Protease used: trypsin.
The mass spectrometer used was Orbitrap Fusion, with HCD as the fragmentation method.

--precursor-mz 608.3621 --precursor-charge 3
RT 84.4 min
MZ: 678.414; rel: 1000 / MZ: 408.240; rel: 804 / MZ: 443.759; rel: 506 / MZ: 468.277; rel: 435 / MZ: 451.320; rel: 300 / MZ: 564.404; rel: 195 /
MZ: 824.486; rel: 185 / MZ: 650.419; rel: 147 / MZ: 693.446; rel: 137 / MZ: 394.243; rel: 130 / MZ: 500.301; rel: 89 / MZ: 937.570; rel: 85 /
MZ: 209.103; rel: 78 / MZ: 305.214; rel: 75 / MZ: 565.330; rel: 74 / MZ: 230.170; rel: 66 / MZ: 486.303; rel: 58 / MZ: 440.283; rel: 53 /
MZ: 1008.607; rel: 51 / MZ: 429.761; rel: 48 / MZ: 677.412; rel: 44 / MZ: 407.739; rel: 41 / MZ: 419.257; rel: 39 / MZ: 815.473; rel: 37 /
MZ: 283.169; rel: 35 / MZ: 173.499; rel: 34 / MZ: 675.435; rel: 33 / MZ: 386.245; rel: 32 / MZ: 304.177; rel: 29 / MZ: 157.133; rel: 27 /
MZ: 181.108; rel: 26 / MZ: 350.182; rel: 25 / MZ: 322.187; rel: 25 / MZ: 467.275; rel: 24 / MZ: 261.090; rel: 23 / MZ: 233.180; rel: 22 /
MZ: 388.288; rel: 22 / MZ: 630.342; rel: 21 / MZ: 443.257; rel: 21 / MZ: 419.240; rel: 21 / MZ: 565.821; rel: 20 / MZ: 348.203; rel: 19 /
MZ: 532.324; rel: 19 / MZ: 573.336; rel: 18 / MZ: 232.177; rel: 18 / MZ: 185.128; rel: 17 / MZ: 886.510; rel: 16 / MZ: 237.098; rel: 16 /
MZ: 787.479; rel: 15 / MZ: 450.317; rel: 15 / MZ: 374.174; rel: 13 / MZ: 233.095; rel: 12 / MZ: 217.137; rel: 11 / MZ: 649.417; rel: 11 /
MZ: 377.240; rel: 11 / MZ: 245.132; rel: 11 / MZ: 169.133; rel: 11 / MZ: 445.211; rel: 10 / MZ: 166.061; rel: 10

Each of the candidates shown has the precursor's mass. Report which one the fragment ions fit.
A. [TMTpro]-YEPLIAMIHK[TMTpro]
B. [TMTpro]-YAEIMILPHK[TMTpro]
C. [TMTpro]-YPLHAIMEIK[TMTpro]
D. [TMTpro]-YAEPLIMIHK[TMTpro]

Selected: C, [TMTpro]-YPLHAIMEIK[TMTpro].

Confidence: 0.99
Explained peaks: {"157.133": "AI-CO internal", "181.108": "HA-CO internal", "185.128": "AI internal", "209.103": "HA internal", "217.137": "IM-CO internal", "233.095": "ME-CO internal", "245.132": "IM internal", "261.090": "ME internal", "305.214": "intact tag", "322.187": "LHA internal", "348.203": "PLH internal", "374.174": "IME internal", "408.240": "b4^2+", "419.240": "PLHA internal", "440.283": "a1", "443.759": "b5^2+", "445.211": "AIME internal", "451.320": "y1", "468.277": "b1", "500.301": "b6^2+", "532.324": "PLHAI internal", "564.404": "y2", "565.330": "b2", "565.821": "b7^2+", "573.336": "y7^2+", "630.342": "b8^2+", "650.419": "a3", "675.435": "y3-H2O", "678.414": "b3", "693.446": "y3", "787.479": "a4", "815.473": "b4", "824.486": "y4", "886.510": "b5", "937.570": "y5", "1008.607": "y6"}